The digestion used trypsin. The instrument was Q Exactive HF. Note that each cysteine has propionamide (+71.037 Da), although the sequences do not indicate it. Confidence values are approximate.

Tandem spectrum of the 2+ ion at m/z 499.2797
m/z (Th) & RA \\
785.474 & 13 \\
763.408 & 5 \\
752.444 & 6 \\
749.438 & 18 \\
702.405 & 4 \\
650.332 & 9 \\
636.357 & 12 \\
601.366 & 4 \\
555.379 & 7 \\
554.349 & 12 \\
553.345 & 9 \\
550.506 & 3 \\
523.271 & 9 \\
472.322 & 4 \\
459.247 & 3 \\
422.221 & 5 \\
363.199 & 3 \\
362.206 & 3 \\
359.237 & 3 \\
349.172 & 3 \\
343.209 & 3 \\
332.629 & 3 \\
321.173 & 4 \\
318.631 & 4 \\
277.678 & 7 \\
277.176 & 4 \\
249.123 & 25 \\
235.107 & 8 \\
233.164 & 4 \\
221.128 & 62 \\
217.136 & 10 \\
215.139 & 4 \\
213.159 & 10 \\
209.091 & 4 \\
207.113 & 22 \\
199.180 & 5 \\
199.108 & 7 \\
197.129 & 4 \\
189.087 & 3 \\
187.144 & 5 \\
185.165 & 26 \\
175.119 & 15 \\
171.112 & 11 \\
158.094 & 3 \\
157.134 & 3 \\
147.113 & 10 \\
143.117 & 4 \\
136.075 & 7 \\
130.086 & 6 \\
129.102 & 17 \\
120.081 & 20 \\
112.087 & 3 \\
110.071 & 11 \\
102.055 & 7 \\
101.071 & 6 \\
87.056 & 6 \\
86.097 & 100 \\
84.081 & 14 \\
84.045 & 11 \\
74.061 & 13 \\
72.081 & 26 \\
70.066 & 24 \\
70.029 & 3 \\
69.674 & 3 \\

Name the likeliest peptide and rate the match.
TFLLTTSSK
Confidence: firm, 99%

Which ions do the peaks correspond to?
imm(L/I) (86.097) | a2 (221.128) | b2 (249.123) | imm(F) (120.081) | y7 (749.438) | y1-H2O (129.102) | imm(K-NH3) (84.081) | a1 (74.061) | y6 (636.357) | y1 (147.113) | y5 (523.271) | y1-NH3 (130.086) | y4 (422.221) | internal LT-CO (187.144) | internal LT (215.139) | y3 (321.173) | internal LT-H2O (197.129) | b3 (362.206) | internal TS (189.087)

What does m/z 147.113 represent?
It is y1 at m/z 147.113: the last residue (K), charge 1+.

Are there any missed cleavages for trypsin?
None.